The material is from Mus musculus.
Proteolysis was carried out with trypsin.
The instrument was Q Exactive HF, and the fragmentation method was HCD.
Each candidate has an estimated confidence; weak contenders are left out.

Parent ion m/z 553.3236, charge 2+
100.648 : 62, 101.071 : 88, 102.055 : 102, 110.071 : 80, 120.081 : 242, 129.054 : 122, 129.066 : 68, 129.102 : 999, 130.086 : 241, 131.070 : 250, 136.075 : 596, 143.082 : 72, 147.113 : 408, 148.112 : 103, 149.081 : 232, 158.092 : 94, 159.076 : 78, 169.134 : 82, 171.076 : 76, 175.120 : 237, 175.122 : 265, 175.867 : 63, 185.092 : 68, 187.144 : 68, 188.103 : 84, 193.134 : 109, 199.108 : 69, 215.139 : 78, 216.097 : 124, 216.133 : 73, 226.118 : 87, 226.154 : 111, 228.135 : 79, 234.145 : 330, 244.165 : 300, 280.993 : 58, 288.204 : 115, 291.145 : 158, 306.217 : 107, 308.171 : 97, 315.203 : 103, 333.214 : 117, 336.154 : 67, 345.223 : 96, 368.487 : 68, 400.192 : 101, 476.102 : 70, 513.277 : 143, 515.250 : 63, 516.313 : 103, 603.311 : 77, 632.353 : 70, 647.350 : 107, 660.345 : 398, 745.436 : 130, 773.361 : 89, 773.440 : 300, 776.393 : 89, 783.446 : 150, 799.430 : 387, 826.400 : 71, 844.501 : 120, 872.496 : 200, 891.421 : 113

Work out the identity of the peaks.
y1+ +K at 147.113, y2+ +S at 234.145, y3+ +V at 333.214, b3+ +RQD at 400.192, b4+ +L at 513.277, b5+ +F at 660.345, b7+ +IV at 872.496, y1-H2O+ at 129.102, y1-NH3+ at 130.086, y2-H2O+ at 216.133, y3-H2O+ at 315.203, y4-NH3++ at 215.139, a5+ at 632.353, a7+ at 844.501, imm(Q) at 101.071, imm(F) at 120.081

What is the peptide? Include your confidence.
RQDLFIVSK
Assignment confidence: 0.99
Could also be: -
Another precursor seems to contribute: NTDEMVELR/2 at m/z 553.76, with y1+ at 175.120, b2+ at 216.097, y2+ at 288.204, y4+ at 516.313, y5+ at 647.350, y6+ at 776.393, y7+ at 891.421